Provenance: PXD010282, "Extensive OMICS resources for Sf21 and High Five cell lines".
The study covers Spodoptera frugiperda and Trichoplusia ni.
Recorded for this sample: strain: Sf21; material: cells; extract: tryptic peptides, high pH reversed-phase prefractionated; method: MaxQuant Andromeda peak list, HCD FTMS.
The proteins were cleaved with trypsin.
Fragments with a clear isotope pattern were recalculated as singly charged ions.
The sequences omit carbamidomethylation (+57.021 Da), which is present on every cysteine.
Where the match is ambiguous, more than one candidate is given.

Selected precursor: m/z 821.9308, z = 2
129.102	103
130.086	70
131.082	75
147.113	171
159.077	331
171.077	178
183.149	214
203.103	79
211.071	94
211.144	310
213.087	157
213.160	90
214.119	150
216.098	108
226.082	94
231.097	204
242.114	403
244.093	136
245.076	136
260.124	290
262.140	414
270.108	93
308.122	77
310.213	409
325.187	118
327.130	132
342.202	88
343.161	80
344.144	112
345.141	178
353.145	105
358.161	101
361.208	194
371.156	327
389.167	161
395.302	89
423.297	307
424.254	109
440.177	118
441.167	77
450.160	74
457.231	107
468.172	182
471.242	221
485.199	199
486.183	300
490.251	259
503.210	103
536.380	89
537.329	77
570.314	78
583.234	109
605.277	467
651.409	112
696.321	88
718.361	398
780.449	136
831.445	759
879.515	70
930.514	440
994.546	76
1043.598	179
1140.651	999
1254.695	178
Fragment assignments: 147.113 y1, 262.140 y2, 361.208 y3, 490.251 y4, 605.277 y5, 718.361 y6, 831.445 y7, 930.514 y8, 1043.598 y9, 1140.651 y10, 1254.695 y11, 159.077 b2, 260.124 b3, 389.167 b4, 503.210 b5, 129.102 y1-H2O, 130.086 y1-NH3, 242.114 b3-H2O, 371.156 b4-H2O, 485.199 b5-H2O, 486.183 b5-NH3, 583.234 b6-NH3, 696.321 b7-NH3, 131.082 a2, 183.149 int. PL-CO, 203.103 int. TE-CO, 211.144 int. PL, 213.087 int. TE-H2O, 213.160 int. LV, 216.098 int. EN-CO, 226.082 int. EN-H2O, 231.097 int. TE, 244.093 int. EN, 245.076 int. DE, 310.213 int. PLV, 325.187 int. NPL, 327.130 int. TEN-H2O, 342.202 int. LID, 344.144 int. DEV, 345.141 int. TEN, 358.161 int. IDE, 423.297 int. PLVL, 424.254 int. NPLV, 457.231 int. IDEV, 471.242 int. LIDE, 536.380 int. PLVLI, 651.409 int. PLVLID
Match: TGTENPLVLIDEVDK
Probability: 99%
Modifications: none | Mass error: +0.6 ppm | Matched intensity: 86% | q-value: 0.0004 | Stretches of unproven order: T1-G2